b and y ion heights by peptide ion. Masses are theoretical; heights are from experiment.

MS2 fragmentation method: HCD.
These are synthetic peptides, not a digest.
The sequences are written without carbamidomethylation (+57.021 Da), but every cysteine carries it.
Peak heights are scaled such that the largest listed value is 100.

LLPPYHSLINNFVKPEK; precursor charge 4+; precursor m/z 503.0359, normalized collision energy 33
147.1128 76 y1
187.1077 4 y3 2+
227.1754 69 b2
251.1552 25 y4 2+
373.2082 100 y3
431.2451 7 y7 2+
501.3031 41 y4
562.6385 8 y14 3+
594.9894 8 y15 3+
600.3715 39 y5
601.3506 8 y10 2+
644.8666 8 y11 2+
705.3824 28 b12 2+
713.3961 7 y12 2+
808.4352 25 b7
843.4541 6 y14 2+
861.4828 17 y7
975.5258 18 y8

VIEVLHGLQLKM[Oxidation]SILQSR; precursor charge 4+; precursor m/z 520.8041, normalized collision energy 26
175.1190 2 y1
213.1598 14 b2
262.1510 1 y2
342.2024 3 b3
390.2096 4 y3
425.7262 1 y7 2+
489.7737 1 y8 2+
503.2936 9 y4
509.6206 5 y13 3+
547.3152 7 y14 3+
580.3381 9 y15 3+
610.3450 1 y10 2+
616.3777 1 y5
623.3522 100 y16 3+
661.0469 39 y17 3+
695.3978 10 y12 2+
703.4097 5 y6
732.9158 2 b13 2+
763.9272 8 y13 2+
820.4692 5 y14 2+
850.4451 5 y7
870.0035 1 y15 2+

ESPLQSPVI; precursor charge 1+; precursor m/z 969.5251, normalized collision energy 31
217.0819 12 b2
231.1703 14 y2
314.1347 14 b3
328.2231 100 y3
415.2551 65 y4
427.2187 23 b4
555.2773 28 b5
642.3093 44 b6
753.4505 63 y7